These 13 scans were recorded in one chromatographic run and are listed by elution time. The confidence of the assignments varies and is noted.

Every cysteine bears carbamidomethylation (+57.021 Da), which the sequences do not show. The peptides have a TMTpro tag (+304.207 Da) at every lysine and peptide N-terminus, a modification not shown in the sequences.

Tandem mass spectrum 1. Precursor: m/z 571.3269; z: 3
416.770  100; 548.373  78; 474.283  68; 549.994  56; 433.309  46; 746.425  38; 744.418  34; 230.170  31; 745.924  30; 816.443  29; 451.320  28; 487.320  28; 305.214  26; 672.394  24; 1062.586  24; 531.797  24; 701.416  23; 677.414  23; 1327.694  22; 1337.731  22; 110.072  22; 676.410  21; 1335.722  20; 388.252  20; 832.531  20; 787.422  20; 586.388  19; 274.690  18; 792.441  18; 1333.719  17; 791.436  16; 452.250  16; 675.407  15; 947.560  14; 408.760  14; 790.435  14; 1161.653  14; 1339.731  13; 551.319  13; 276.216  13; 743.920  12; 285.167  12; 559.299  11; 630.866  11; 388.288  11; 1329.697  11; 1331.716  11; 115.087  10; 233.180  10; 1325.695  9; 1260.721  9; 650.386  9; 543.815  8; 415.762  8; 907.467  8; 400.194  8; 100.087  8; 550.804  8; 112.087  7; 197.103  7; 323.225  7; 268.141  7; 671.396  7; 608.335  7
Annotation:
* 451.320 = y1 +K
* 548.373 = y2 +P
* 274.690 = y2^2+
* 677.414 = y3 +E
* 792.441 = y4 +D
* 1260.721 = y8
* 630.866 = y8^2+
* 452.250 = b1 +M(+15.99)
* 608.335 = b3 +GV
* 433.309 = y1-H2O
* 543.815 = y6-H2O^2+
* 746.425 = b4-H2O
* 549.994 = prec-CH4SO^3+
* 112.087 = immonium R-NH3
* 305.214 = tag ion
Peptide call: M(+15.99)GVRRDEPK (0.40)

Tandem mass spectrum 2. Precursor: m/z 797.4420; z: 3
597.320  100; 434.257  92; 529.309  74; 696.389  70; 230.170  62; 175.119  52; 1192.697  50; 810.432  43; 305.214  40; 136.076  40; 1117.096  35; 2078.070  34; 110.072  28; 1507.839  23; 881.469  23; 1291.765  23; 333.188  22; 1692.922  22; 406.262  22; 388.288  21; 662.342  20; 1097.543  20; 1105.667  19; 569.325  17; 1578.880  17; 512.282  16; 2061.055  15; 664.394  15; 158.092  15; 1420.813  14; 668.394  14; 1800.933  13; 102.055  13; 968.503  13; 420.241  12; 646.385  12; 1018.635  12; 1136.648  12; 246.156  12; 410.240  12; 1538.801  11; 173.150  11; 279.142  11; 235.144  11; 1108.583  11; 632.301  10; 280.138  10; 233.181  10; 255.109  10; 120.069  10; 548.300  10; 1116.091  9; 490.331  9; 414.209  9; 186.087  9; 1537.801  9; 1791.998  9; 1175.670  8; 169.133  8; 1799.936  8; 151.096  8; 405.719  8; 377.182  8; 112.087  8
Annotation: none
Peptide call: unknown

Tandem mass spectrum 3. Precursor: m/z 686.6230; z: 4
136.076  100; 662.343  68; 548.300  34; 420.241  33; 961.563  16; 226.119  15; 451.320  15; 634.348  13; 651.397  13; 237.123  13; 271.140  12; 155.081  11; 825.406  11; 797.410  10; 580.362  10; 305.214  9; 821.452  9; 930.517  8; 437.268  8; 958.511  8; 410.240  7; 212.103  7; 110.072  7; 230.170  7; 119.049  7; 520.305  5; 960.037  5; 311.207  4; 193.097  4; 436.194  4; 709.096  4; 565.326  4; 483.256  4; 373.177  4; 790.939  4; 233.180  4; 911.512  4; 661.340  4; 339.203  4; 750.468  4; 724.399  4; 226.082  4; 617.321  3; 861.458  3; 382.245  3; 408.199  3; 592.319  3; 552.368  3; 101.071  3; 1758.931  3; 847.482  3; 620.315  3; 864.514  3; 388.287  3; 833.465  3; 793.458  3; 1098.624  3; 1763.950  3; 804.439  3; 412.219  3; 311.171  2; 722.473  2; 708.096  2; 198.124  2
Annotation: none
Peptide call: unidentified

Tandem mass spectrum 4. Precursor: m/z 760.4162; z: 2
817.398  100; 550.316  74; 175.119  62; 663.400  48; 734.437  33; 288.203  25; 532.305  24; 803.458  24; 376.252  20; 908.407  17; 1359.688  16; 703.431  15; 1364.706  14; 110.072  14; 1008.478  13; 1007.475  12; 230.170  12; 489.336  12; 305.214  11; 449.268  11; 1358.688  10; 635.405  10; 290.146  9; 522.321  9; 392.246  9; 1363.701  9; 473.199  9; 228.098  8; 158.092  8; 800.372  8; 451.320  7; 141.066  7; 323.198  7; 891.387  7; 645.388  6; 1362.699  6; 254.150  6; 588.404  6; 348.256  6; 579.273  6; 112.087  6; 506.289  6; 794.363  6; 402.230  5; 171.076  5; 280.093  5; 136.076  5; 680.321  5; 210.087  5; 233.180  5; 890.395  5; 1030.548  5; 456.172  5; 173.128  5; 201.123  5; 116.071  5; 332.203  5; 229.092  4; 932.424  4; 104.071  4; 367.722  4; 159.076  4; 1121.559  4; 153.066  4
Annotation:
* 175.119 = y1 +R
* 817.398 = y7
* 932.424 = y8 +D
* 376.252 = b1 +A
* 489.336 = b2 +L
* 588.404 = b3 +V
* 703.431 = b4 +D
* 158.092 = y1-NH3
* 800.372 = y7-NH3
* 348.256 = a1
* 112.087 = immonium R-NH3
* 305.214 = tag ion
Peptide call: ALVDGPCTQVR (0.60)

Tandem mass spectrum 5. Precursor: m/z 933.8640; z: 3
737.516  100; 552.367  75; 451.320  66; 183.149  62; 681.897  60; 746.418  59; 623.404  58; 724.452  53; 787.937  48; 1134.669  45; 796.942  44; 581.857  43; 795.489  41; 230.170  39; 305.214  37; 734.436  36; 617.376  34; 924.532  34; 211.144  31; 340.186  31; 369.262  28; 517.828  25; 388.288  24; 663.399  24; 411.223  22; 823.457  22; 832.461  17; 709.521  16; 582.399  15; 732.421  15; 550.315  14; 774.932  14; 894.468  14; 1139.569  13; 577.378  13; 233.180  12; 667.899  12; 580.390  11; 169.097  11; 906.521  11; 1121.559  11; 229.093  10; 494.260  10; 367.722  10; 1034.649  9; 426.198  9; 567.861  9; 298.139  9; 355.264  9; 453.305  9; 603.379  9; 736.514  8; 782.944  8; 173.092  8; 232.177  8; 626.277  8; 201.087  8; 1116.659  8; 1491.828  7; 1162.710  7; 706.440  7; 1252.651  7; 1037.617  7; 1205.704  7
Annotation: none
Peptide call: no peptide assigned

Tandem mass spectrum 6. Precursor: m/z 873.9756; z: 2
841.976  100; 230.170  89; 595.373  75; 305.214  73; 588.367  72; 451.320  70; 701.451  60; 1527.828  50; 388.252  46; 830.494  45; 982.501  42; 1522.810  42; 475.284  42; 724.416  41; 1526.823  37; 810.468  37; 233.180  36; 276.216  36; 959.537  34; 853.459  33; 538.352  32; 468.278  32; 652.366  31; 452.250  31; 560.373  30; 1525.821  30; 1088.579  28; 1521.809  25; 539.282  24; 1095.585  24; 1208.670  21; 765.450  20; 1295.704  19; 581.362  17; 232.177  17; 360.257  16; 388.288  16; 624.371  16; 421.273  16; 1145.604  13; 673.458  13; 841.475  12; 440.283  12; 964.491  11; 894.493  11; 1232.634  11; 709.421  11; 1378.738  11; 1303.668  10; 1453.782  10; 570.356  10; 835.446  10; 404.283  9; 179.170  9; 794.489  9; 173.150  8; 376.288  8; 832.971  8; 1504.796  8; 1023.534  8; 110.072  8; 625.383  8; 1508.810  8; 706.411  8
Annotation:
* 451.320 = y1 +K
* 538.352 = y2 +S
* 595.373 = y3 +G
* 724.416 = y4 +E
* 853.459 = y5 +E
* 982.501 = y6 +E
* 1095.585 = y7 +I
* 1208.670 = y8 +L
* 1295.704 = y9 +S
* 452.250 = b1 +M(+15.99)
* 539.282 = b2 +S
* 652.366 = b3 +L
* 765.450 = b4 +I
* 894.493 = b5 +E
* 1023.534 = b6 +E
* 706.411 = y4-H2O
* 835.446 = y5-H2O
* 964.491 = y6-H2O
* 475.284 = b2-CH4SO
* 588.367 = b3-CH4SO
* 701.451 = b4-CH4SO
* 830.494 = b5-CH4SO
* 959.537 = b6-CH4SO
* 1088.579 = b7-CH4SO
* 1145.604 = b8-CH4SO
* 1232.634 = b9-CH4SO
* 624.371 = a3
* 841.976 = prec-CH4SO^2+
* 305.214 = tag ion
Peptide call: M(+15.99)SLIEEEGSK (0.99)
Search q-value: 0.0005; Stretches of unproven order: none

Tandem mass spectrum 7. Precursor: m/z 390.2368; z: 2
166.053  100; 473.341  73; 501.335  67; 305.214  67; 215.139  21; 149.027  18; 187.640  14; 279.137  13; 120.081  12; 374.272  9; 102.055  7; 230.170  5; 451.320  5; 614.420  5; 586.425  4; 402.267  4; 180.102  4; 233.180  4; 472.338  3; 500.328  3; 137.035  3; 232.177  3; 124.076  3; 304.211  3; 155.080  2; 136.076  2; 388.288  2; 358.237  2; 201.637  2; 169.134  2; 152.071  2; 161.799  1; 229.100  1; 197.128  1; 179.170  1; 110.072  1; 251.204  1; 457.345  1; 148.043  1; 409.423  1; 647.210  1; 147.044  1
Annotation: none
Peptide call: no confident match

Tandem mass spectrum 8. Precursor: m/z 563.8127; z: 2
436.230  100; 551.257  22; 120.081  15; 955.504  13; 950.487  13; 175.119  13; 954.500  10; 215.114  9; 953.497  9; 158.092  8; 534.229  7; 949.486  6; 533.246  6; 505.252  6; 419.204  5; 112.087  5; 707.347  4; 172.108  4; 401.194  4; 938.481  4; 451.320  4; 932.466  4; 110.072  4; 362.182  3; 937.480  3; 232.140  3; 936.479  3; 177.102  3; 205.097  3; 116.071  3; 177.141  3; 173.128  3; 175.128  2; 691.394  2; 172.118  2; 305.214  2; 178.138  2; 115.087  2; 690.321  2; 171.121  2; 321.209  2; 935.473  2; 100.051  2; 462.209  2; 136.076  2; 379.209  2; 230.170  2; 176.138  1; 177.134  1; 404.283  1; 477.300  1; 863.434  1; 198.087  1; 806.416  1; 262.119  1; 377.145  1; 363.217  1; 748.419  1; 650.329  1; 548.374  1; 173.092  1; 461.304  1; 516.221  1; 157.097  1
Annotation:
* 175.119 = y1 +R
* 379.209 = y3 +GF
* 436.230 = y4 +G
* 551.257 = y5 +D
* 691.394 = b4
* 748.419 = b5 +G
* 158.092 = y1-NH3
* 362.182 = y3-NH3
* 419.204 = y4-NH3
* 533.246 = y5-H2O
* 534.229 = y5-NH3
* 548.374 = a3
* 177.102 = internal GF-CO
* 205.097 = internal GF
* 262.119 = internal GGF
* 377.145 = internal DGGF
* 112.087 = immonium R-NH3
* 120.081 = immonium F
* 305.214 = tag ion
Peptide call: GTLDGGFR (0.55)

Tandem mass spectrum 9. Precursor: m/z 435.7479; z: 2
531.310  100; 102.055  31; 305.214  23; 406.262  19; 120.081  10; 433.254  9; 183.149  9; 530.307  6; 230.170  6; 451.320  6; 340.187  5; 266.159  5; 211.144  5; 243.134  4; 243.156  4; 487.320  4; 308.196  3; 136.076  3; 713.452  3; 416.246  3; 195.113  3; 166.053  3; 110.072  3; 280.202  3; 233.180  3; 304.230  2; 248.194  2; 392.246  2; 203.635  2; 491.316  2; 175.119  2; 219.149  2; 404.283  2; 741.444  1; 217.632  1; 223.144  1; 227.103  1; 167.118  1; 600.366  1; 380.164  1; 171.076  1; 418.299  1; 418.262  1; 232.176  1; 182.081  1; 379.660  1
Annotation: none
Peptide call: unknown

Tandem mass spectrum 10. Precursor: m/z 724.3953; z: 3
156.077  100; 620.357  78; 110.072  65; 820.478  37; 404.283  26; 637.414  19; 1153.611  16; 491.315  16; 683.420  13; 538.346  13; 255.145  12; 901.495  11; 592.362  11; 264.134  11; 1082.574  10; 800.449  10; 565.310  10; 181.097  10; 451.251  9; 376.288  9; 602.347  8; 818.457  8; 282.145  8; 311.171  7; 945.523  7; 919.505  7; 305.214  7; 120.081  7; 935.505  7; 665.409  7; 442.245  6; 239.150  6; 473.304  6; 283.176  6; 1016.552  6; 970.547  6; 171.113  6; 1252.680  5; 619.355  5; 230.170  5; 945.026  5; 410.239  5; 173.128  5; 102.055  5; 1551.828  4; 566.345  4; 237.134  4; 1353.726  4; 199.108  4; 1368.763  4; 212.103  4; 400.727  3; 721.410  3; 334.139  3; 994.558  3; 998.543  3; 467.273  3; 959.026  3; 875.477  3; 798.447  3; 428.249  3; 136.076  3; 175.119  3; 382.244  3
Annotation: none
Peptide call: no peptide assigned

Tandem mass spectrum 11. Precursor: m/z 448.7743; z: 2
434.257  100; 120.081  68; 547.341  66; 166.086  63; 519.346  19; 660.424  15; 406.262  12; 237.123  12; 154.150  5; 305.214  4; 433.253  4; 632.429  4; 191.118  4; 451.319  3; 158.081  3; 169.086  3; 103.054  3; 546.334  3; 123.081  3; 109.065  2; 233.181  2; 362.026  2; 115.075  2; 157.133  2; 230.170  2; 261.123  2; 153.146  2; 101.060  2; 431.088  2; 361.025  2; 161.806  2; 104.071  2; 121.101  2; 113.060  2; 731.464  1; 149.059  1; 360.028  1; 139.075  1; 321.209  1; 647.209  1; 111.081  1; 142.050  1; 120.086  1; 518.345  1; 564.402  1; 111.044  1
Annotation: none
Peptide call: no peptide assigned

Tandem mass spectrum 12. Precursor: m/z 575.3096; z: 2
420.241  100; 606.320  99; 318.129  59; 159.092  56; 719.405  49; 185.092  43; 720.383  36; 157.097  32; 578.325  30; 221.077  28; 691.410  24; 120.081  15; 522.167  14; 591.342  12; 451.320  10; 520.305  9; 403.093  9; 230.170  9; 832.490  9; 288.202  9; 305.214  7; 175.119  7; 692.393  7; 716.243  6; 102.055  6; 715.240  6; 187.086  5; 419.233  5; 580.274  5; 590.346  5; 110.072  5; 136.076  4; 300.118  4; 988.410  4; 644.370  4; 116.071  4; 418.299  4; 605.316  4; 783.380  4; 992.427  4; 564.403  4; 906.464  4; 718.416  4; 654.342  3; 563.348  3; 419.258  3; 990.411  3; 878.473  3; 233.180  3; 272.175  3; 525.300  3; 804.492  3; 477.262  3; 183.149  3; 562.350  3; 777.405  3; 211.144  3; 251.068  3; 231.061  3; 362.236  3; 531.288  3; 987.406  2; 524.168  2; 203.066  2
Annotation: none
Peptide call: no peptide assigned

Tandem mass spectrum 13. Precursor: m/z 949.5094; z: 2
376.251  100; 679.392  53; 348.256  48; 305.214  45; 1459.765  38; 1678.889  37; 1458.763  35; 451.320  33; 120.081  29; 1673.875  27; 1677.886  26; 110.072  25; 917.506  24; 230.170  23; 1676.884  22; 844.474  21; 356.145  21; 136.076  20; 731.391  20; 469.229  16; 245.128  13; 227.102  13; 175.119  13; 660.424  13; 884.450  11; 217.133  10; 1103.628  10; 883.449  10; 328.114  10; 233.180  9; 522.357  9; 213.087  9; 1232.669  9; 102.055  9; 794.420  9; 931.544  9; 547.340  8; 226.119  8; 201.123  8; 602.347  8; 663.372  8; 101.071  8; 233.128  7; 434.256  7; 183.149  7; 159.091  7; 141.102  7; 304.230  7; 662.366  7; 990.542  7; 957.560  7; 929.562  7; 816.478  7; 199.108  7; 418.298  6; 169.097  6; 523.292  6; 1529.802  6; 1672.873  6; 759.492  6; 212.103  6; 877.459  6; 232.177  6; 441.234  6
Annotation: none
Peptide call: no reliable match

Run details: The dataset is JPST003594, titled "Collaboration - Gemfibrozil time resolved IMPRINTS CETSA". The specimen is from Homo sapiens. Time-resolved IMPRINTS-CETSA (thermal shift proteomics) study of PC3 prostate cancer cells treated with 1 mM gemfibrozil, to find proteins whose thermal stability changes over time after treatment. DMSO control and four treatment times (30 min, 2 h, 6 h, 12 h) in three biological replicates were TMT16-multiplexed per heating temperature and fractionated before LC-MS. Conditions of this sample: strain: PC3; fraction: 8. The proteins had been digested by trypsin. The fragmentation method was HCD, and the measurements were made on Q Exactive.